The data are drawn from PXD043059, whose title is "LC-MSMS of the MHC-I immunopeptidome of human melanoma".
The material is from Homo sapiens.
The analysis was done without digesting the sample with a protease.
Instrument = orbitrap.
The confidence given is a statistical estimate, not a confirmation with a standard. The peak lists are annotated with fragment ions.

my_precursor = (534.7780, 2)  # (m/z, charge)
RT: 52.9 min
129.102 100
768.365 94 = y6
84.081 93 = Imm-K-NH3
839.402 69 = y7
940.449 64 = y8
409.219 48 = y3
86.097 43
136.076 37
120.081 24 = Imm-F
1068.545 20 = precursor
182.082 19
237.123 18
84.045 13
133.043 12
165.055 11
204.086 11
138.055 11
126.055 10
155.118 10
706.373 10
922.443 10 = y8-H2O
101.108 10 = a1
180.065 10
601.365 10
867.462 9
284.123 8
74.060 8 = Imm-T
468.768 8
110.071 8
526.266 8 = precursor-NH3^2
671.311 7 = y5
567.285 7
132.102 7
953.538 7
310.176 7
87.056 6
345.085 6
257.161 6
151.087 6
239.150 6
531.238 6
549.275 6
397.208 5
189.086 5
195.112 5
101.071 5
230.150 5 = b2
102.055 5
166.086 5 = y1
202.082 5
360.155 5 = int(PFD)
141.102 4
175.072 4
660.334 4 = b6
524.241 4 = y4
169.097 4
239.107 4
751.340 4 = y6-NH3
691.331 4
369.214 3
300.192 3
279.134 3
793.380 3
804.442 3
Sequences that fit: {"KTAPFDSRF": "99%"}
Modified residues: none
Molecular formula: C49H73N13O14
Calculated monoisotopic mass: 1067.5400 Da
Error: +1.4 ppm
Share of listed intensity explained: 49%
Bond coverage: 7 of 8
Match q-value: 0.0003